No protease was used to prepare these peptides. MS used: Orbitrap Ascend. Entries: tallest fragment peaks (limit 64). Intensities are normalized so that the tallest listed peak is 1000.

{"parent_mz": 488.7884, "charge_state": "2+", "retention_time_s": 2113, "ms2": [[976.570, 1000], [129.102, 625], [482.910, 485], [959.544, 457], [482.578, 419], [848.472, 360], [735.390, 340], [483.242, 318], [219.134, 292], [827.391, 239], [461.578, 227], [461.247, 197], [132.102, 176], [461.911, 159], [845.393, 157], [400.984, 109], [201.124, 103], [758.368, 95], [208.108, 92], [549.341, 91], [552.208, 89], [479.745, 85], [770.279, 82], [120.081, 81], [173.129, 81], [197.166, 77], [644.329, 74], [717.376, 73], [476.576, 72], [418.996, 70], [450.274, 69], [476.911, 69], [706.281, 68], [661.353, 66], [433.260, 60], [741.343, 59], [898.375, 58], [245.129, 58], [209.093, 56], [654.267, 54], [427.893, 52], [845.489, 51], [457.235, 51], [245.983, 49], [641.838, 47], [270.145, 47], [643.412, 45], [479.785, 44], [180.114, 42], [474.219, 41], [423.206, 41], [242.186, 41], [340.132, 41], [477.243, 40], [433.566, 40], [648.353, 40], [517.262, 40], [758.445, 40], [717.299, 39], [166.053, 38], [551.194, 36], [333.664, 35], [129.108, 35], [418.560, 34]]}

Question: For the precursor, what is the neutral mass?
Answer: 975.562 Da; that is (m/z − 1.00728) times 2.

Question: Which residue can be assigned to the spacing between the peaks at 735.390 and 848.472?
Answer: The observed gap, 113.082, agrees with the residue mass of leucine or isoleucine (L/I), 113.084.

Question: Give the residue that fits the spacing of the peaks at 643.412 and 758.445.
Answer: The match is aspartate (D): gap 115.033, residue mass 115.027.

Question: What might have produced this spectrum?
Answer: KLSKVSDSL (high, 99%)

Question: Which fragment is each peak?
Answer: y1 (132.102), y2 (219.134), y6 (648.353), y7 (735.390), y8 (848.472), b2 (242.186), b6 (643.412), b7 (758.445), y2-H2O (201.124), y7-H2O (717.376), precursor-H2O(2+) (479.785), precursor (976.570)